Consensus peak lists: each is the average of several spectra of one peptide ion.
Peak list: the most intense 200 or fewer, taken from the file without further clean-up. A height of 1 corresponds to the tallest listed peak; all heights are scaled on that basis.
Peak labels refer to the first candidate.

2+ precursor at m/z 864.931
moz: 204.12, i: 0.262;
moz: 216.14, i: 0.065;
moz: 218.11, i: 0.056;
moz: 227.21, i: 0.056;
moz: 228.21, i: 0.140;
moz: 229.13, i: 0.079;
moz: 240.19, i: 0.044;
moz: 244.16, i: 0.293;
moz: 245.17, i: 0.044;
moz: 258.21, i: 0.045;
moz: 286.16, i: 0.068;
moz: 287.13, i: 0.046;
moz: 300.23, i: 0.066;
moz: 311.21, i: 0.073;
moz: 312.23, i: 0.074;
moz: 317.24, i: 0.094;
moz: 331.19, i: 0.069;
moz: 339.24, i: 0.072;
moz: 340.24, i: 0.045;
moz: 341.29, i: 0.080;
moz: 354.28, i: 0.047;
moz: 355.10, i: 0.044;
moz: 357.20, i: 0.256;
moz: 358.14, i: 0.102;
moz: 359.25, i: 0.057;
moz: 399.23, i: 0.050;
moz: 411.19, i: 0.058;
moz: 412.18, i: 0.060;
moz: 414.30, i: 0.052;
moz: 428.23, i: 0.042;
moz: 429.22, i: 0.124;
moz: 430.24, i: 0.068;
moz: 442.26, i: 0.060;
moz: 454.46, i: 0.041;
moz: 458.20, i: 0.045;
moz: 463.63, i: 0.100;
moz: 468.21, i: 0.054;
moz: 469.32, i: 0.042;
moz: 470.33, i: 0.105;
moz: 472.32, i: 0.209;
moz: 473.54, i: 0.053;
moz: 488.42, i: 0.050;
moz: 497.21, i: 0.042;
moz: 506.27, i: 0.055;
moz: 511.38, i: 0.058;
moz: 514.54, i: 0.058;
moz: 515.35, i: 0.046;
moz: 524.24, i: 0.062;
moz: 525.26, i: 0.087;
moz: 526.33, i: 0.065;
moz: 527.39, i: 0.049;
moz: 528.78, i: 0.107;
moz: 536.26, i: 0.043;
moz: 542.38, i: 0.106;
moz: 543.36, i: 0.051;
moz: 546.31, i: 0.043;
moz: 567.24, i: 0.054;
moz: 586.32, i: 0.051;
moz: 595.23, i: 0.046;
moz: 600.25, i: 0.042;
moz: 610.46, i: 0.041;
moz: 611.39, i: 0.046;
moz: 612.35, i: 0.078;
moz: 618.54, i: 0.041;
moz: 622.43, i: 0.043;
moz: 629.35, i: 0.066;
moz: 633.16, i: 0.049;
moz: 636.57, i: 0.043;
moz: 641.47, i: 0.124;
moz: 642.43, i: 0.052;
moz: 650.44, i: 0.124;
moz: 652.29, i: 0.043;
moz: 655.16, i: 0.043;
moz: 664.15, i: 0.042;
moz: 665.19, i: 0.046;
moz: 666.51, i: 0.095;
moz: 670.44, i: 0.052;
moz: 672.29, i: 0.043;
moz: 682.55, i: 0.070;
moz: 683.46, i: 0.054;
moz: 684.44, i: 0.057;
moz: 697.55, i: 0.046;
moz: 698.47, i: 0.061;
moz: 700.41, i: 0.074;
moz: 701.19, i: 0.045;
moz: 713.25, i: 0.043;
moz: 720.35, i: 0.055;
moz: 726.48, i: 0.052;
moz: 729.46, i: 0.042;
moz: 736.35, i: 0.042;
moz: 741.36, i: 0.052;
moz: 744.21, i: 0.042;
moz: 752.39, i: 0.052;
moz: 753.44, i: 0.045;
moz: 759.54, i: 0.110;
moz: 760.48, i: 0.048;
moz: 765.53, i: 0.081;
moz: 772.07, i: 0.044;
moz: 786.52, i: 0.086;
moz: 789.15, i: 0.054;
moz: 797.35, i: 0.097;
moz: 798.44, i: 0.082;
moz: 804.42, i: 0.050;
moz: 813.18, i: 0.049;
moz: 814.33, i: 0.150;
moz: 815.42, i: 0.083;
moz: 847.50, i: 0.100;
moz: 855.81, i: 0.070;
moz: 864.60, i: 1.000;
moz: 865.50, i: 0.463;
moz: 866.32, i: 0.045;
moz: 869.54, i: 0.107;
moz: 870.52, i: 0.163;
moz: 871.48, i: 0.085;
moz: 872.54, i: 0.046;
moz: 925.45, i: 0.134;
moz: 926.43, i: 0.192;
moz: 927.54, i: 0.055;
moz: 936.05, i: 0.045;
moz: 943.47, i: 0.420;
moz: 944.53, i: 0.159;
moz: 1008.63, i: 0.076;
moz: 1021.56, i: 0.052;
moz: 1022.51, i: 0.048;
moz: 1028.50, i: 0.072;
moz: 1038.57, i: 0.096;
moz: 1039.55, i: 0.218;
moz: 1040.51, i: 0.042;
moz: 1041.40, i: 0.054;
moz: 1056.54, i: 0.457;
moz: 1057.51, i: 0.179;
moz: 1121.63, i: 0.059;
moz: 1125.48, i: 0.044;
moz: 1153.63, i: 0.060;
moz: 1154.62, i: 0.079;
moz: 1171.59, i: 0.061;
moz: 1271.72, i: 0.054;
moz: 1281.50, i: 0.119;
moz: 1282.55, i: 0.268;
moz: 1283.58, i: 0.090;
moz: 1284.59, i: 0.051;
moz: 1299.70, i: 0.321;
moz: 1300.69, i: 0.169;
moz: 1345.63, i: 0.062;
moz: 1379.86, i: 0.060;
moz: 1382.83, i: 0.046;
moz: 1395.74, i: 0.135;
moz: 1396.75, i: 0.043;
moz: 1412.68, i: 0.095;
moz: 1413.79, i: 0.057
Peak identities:
204.12	y2
300.23	y3-NH3
317.24	y3
411.19	b3-H2O
412.18	b3-NH3
429.22	b3
430.24	y4
472.32	b8(2+)
524.24	b4-H2O
525.26	b4-NH3
542.38	b4
543.36	b4 isotope
611.39	b5-H2O
612.35	b5-NH3
629.35	b5
700.41	b6
786.52	y7
797.35	b7-NH3
814.33	b7
815.42	b7 isotope
925.45	b8-H2O
926.43	b8-NH3
927.54	b8-NH3 isotope
943.47	b8
944.53	b8 isotope
1038.57	b9-H2O
1039.55	b9-NH3
1040.51	b9-NH3 isotope
1056.54	b9
1057.51	b9 isotope
1171.59	b10
1282.55	b11-NH3
1283.58	b11-NH3 isotope
1299.70	b11
1300.69	y12
1412.68	b12
1413.79	b12 isotope
Peptide: QYHLSANEIN[+0.9840]QIINA (secure)
Mods: deamidation on N10
Monoisotopic mass: 1727.8479 Da
Explained intensity: 36%
Bonds covered: 11 of 14
Source protein: UPF0304 protein YfbU (yfbU, P0A8W8)
Protein positions: 150-164
Stretches of unproven order: Q1-H3, N14-A15

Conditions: The sample originates from Escherichia coli. How were the ions fragmented? By HCD. Fragment m/z values are accurate only to about 0.5.